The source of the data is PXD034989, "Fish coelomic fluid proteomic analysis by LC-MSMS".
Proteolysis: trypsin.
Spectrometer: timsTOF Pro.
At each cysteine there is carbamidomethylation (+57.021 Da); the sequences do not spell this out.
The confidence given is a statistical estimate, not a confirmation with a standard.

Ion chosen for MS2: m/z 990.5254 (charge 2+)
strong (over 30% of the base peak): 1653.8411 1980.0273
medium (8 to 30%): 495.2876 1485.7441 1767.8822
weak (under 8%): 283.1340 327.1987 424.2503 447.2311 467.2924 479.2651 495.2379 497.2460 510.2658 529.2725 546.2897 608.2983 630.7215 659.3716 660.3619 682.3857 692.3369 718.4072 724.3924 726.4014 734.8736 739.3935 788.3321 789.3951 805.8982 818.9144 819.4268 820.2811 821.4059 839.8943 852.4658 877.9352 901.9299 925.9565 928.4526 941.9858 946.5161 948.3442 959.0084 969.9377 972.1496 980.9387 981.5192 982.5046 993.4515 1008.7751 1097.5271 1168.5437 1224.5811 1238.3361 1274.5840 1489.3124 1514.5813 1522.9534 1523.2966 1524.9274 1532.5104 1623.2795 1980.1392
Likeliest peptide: VLNPAPNDLTSQALDGLNK
Certainty: 0.90
Modifications: none; Molecular formula: C85H142N24O30; Monoisotopic mass: 1979.0324 Da; Precursor mass error: +2.0 ppm; Intensity explained: 67%; Protein match: Catechol-O-methyltransferase domain containing 1 (comtd1, A0A8C9ZD72); Protein positions: 203-221; Neutral mass: 1979.036 Da
Fragment matches: {"327.1987": "b3", "424.2503": "b4", "467.2924": "a5", "495.2876": "b5", "546.2897": "y5", "608.2983": "internal PAPNDL", "659.3716": "y6", "734.8736": "y14-17^2", "818.9144": "y16-17^2", "821.4059": "b8", "928.4526": "y9-17", "981.5192": "p-18^2", "1485.7441": "y14", "1653.8411": "y16", "1767.8822": "y17", "1980.0273": "p"}